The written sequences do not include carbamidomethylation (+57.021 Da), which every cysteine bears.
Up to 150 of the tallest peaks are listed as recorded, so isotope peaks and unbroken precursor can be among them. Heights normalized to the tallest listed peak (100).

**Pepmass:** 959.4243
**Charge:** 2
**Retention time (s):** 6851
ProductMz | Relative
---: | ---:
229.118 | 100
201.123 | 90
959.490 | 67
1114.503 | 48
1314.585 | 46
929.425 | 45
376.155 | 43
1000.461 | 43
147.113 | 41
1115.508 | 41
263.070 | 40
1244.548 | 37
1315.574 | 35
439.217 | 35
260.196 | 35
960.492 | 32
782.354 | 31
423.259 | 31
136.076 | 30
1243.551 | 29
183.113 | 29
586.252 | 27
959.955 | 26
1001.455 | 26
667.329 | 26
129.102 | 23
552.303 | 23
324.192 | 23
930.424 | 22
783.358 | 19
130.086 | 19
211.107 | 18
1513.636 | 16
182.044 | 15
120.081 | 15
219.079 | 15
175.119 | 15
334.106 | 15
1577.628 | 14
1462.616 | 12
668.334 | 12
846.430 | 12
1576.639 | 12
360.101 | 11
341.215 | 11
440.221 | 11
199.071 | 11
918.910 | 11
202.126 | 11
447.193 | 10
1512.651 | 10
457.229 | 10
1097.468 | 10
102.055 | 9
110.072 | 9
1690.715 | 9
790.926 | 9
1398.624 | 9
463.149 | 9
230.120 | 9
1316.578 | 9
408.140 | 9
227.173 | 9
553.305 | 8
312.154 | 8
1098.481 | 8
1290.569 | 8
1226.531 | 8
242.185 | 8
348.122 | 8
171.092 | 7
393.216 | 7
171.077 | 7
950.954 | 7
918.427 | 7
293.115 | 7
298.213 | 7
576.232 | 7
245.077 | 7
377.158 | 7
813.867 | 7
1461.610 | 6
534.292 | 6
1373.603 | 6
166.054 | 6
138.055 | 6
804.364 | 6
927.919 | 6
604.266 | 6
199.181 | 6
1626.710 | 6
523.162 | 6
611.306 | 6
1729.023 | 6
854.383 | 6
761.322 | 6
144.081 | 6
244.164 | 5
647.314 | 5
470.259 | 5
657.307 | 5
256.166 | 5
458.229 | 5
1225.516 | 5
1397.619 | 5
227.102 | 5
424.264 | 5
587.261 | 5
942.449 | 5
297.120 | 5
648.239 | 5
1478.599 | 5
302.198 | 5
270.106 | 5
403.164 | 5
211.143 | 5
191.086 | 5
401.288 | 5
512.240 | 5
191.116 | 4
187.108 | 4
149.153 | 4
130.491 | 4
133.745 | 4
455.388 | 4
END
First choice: EVLDM[+15.9949]AENAFDDEYLK [confident, 99%]
Calculated mass: 1916.8350 Da; Share of listed intensity explained: 67%; Bonds covered: 14 of 15; Source protein: Ecto-ADP-ribosyltransferase 3 (Art3, Q8R2G4); Species: Mus musculus; Observed mass: 1916.834 Da; Termini: one end was not made by the enzyme
Fragment ions: 102.055 a1, 120.081 Imm-F, 129.102 y1-H2O, 130.086 y1-NH3, 136.076 Imm-Y, 147.113 y1, 191.086 int(M[+15.9949]A-CO), 201.123 a2, 202.126 a2 13C, 211.107 b2-H2O, 219.079 int(M[+15.9949]A), 229.118 b2, 230.120 b2 13C, 242.185 y2-H2O, 245.077 int(DE), 260.196 y2, 263.070 int(DM[+15.9949]), 293.115 int(EY), 324.192 b3-H2O, 334.106 int(DM[+15.9949]A), 348.122 int(M[+15.9949]AE), 360.101 int(DDE), 376.155 int(LDM[+15.9949]), 377.158 int(LDM[+15.9949]) 13C, 408.140 int(DEY), 423.259 y3, 424.264 y3 13C, 439.217 b4-H2O, 440.221 b4-H2O 13C, 447.193 int(LDM[+15.9949]A), 457.229 b4, 458.229 b4 13C, 463.149 int(DM[+15.9949]AE), 523.162 int(DDEY), 534.292 y4-H2O, 552.303 y4, 553.305 y4 13C, 586.252 b5-H2O, 587.261 b5-H2O 13C, 604.266 b5, 611.306 b6-CH4SO, 667.329 y5, 668.334 y5 13C, 782.354 y6, 783.358 y6 13C, 854.383 b8-CH4SO, 929.425 y7, 930.424 y7 13C, 1000.461 y8, 1097.468 y9-NH3, 1114.503 y9, 1115.508 y9 13C, 1226.531 y10-NH3, 1243.551 y10, 1244.548 y10 13C, 1314.585 y11, 1397.619 y12-CH4SO, 1398.624 y12-CH4SO 13C, 1461.610 y12, 1512.651 y13-CH4SO, 1576.639 y13

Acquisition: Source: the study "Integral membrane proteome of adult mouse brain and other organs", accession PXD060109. The sample material stems from Mus musculus. Experimental condition: genotype: wild type; material: heart; extract: integral membrane fraction (carbonate-extracted); time: adult. Peptides were generated by digestion with trypsin.